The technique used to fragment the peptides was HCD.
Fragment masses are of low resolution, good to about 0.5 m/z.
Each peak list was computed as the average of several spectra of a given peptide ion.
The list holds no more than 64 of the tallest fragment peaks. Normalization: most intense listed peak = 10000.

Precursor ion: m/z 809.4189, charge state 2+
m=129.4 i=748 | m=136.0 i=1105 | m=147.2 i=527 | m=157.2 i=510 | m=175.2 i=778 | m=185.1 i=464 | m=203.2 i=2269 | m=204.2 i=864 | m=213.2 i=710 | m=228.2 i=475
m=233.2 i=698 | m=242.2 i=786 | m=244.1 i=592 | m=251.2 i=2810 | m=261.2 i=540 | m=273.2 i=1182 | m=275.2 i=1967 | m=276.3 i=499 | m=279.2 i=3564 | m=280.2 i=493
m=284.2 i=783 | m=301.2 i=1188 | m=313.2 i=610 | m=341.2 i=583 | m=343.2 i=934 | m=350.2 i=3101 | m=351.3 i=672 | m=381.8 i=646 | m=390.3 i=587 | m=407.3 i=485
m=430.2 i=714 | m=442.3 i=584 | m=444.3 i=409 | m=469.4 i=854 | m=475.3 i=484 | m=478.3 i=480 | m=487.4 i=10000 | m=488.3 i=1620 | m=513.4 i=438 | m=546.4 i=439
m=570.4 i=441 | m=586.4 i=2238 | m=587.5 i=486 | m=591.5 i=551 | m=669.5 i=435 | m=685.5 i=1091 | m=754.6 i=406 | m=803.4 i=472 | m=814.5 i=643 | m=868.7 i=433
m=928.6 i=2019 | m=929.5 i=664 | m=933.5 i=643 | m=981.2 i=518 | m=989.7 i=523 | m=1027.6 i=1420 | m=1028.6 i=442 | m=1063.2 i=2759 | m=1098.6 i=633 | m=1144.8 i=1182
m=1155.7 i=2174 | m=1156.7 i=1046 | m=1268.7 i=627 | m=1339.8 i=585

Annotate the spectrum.
147.2 is y1 +K; 275.2 is y3 +AG; 390.3 is y4 +D; 487.4 is y5 +P; 586.4 is y6 +V; 685.5 is y7 +V; 814.5 is y8 +E; 928.6 is y9 +N; 1027.6 is y10 +V; 1098.6 is y11 +A; 1155.7 is y12 +G; 1268.7 is y13 +L; 1339.8 is y14 +A; 279.2 is b2 +FM; 350.2 is b3 +A; 591.5 is b6 +LGA; 933.5 is b9 +VNE; 469.4 is y5-18; 261.2 is b2-18; 251.2 is a2; 351.3 is b3 13C; 488.3 is y5 13C; 587.5 is y6 13C; 929.5 is y9 13C; 1028.6 is y10 13C; 1156.7 is y12 13C

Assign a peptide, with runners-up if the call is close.
FMALGAVNEVVPDAGK (confidence 99%)

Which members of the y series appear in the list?
y1, y3, y4, y5, y6, y7, y8, y9, y10, y11, y12, y13 and y14.